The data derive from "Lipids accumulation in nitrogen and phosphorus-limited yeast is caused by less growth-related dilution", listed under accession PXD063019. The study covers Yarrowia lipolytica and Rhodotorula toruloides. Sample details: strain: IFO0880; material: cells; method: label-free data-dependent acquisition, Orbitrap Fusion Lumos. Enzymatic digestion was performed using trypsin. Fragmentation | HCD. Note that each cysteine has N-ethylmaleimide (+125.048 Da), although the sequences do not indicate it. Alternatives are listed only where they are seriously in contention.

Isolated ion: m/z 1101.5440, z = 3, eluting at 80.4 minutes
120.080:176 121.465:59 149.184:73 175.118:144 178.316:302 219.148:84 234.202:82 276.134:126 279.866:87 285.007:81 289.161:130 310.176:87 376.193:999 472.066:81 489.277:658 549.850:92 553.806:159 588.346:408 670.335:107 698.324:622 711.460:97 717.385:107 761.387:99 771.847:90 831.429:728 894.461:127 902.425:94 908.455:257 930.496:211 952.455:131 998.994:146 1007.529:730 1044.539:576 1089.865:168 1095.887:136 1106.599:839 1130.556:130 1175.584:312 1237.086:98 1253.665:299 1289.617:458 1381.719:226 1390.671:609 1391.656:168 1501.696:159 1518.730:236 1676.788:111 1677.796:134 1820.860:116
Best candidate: IGQDHFPLVVFQTGSGTQTNMNVNEVISNR, almost certain, 99%
Precursor mass error: -1.5 ppm | Intensity explained: 82% | Backbone bonds with an ion: 22 of 29
Peak annotations:
y1	175.118
y2	289.161
y3	376.193
y4	489.277
y5	588.346
y6	717.385
y7	831.429
y8	930.496
y9	1044.539
y10	1175.584
y11	1289.617
y12	1390.671
y13	1518.730
y15	1676.788
y17	1820.860
b5^2+	276.134
b6	698.324
b8	908.455
b9	1007.529
b10	1106.599
b10^2+	553.806
b11	1253.665
b12	1381.719
y13-NH3	1501.696
y17-NH3^2+	902.425
y18-H2O^2+	952.455
b14-H2O^2+	761.387
b19-NH3^2+	998.994
imm(F)	120.080
y15 iso1	1677.796